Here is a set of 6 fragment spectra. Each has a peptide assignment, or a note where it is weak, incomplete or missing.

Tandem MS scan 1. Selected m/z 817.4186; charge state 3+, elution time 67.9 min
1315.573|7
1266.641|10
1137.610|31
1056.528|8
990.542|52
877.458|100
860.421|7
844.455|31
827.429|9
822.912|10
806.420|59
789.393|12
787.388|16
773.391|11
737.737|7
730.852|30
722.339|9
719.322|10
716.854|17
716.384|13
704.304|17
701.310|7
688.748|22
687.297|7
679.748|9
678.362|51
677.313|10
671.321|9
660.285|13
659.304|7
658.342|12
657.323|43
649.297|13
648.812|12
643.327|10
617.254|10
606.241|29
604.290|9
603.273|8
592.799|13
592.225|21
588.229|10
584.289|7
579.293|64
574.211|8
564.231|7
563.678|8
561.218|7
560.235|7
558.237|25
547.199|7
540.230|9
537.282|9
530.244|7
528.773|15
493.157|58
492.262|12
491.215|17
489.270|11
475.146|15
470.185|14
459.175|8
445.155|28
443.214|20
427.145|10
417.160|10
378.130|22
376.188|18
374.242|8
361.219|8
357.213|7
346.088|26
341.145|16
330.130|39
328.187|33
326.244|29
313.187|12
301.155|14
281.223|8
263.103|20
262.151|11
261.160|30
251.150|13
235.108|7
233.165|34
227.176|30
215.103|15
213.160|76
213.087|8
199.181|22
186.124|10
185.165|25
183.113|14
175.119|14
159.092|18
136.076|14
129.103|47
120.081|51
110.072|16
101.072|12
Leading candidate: KLDSSK[Carbamidomethyl]QPDQEFLAQVSMVSR
P(correct): 0.65
Annotated peaks:
y1+ 175.119
y2+ 262.151
y3+ 361.219
y4+ 492.262
y5+ 579.293
y6+ 678.362
y7+ 806.420
y8+ 877.458
y9+ 990.542
y10+ 1137.610
y11+ 1266.641
b3+ 357.213
b6+ 716.384
b7+ 844.455
b9+ 1056.528
b9++ 528.773
b10++ 592.799
b11++ 657.323
b12++ 730.852
b13++ 787.388
b14++ 822.912
y7-NH3+ 789.393
y8-NH3+ 860.421
b7-NH3+ 827.429
b10-NH3++ 584.289
b11-NH3++ 648.812
b12-NH3++ 722.339
internal LAQ 313.187
internal QPD 341.145
internal PDQEF 617.254
imm. Q 101.072
imm. F 120.081

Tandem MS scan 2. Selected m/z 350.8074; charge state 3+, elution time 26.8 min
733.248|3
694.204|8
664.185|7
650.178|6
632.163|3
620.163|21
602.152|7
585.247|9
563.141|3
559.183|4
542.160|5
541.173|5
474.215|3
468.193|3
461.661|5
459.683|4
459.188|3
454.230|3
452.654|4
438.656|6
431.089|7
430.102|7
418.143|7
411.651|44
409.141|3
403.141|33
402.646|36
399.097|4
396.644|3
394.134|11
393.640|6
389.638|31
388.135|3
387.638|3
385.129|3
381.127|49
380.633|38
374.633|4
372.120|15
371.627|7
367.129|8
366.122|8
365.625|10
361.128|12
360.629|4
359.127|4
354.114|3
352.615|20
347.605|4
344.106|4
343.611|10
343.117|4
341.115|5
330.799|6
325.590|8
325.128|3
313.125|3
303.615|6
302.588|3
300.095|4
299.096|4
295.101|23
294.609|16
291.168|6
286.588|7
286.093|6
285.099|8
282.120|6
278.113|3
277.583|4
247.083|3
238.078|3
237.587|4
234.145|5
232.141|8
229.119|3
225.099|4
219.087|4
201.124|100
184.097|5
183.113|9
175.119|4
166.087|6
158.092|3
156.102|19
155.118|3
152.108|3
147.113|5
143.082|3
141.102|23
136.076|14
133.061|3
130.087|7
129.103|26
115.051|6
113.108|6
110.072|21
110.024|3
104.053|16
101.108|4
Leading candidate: DITDNYGSK with a calcium ion in place of two protons (+37.947 Da) (unlocalised)
P(correct): 0.90
Annotated peaks:
y1+ 147.113
y2+ 234.145
y3+ 291.168
y4+ 454.230
y6++ 361.128
y7++ 411.651
y8++ 468.193
b2+ 229.119
y1-H2O+ 129.103
y1-NH3+ 130.087
y6-NH3++ 352.615
y7-H2O++ 402.646
y7-NH3++ 403.141
y8-H2O++ 459.188
y8-NH3++ 459.683
a2+ 201.124
internal D[Cation:Ca]NY 431.089
imm. K 101.108
imm. Y 136.076

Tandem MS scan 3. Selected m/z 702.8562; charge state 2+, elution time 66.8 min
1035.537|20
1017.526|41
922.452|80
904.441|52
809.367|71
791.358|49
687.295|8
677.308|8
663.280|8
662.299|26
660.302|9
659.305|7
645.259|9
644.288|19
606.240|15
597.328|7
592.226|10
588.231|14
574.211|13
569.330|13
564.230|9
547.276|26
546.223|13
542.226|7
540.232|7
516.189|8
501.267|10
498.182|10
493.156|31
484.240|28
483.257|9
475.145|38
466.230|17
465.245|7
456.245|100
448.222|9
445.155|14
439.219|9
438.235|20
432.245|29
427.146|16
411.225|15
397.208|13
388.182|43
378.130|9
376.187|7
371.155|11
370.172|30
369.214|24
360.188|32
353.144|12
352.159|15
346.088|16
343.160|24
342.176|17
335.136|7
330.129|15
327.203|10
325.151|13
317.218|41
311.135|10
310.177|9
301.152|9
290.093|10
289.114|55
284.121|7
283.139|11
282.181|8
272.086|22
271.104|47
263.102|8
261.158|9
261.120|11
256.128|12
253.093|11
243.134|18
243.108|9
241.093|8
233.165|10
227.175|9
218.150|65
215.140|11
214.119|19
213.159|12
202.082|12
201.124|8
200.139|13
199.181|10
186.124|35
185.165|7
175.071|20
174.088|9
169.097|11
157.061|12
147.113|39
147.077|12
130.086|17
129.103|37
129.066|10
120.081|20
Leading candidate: no peptide assigned

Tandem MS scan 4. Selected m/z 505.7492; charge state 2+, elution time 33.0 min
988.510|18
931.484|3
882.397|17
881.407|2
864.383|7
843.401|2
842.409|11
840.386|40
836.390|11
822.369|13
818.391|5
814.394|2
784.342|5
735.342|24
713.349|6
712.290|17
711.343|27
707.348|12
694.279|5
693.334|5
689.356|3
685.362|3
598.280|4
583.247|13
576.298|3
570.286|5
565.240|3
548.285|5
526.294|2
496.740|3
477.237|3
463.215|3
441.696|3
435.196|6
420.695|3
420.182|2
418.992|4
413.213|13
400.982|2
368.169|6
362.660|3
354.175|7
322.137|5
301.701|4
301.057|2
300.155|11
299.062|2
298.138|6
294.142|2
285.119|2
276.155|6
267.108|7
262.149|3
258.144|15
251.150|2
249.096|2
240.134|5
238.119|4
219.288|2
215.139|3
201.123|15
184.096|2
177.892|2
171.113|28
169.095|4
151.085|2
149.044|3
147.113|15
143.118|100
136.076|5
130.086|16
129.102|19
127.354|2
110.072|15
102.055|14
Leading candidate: unidentified

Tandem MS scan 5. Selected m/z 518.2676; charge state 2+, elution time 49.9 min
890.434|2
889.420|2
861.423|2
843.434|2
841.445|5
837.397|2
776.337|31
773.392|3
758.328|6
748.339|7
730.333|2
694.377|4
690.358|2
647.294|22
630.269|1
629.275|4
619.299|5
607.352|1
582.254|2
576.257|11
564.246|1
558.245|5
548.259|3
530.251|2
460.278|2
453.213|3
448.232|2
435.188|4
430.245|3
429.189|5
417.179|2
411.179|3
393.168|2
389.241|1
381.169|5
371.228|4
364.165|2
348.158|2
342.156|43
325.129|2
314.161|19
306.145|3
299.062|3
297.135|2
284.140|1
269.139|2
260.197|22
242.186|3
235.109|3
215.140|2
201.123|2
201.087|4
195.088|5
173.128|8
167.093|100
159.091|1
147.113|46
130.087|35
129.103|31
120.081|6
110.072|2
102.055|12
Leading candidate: H[Carbamidomethyl]FSFAEIK
P(correct): 0.55
Alternative assignments: [Carbamidomethyl]-HFSFAEIK 0.35
These differ only in where the modification sits.
Annotated peaks (first sequence):
y1+ 147.113
y2+ 260.197
y3+ 389.241
y4+ 460.278
y6+ 694.377
y7+ 841.445
b2+ 342.156
b3+ 429.189
b4+ 576.257
b5+ 647.294
b6+ 776.337
b7+ 889.420
y1-H2O+ 129.103
y1-NH3+ 130.087
y2-H2O+ 242.186
y3-H2O+ 371.228
b3-H2O+ 411.179
b4-H2O+ 558.245
b6-H2O+ 758.328
a1+ 167.093
a2+ 314.161
a4+ 548.259
a5+ 619.299
a6+ 748.339
a7+ 861.423
internal AE 201.087
internal FS 235.109
internal SFA 306.145
internal FAE 348.158
internal SFAE 435.188
internal FSFA 453.213
imm. E 102.055
imm. H 110.072
imm. F 120.081

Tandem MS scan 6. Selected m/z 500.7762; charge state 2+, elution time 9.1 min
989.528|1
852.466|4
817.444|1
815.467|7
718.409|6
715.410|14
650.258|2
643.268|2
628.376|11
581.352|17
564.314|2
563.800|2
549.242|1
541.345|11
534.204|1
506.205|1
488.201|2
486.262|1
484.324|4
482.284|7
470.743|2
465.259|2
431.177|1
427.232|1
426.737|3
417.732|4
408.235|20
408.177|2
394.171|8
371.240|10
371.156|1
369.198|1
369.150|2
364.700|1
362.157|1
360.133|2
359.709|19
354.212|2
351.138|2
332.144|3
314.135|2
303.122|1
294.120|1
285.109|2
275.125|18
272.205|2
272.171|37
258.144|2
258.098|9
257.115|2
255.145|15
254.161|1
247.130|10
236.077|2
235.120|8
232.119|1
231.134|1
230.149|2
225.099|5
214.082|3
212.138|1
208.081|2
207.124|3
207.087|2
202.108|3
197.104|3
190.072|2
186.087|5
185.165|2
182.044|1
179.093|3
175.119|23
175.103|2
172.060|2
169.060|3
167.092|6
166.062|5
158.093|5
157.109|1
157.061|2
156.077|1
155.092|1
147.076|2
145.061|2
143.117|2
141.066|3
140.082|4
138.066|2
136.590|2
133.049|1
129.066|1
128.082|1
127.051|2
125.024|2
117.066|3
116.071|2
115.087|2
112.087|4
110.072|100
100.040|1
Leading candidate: ANPHVIH[Carbamidomethyl]R
P(correct): 0.90
Calculated monoisotopic mass: 999.5362 Da; Mass error: +1.6 ppm; Bond coverage: 7 of 7
Annotated peaks:
y1+ 175.119
y2+ 369.198
y3+ 482.284
y4+ 581.352
y5+ 718.409
y5++ 359.709
y6+ 815.467
y6++ 408.235
y7++ 465.259
b2+ 186.087
y1-H2O+ 157.109
b2-NH3+ 169.060
a2+ 158.093
a3+ 255.145
internal PH-CO 207.124
internal PH 235.120
imm. H 110.072
imm. R-NH3 112.087

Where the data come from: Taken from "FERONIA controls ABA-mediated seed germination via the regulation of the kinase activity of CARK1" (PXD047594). The sample material stems from Arabidopsis thaliana. IP pull-down proteins on beads denatured in GdmCl, filter-aided trypsin digestion (10 kDa), C18 stage-tip desalting; nanoLC C18 90 min gradient on Q Exactive HF-X, positive DDA top-20 HCD. The sample: material: immunoprecipitated protein; extract: immunoprecipitation, tryptic digest. Proteolytic enzyme: trypsin. Fragmentation: HCD.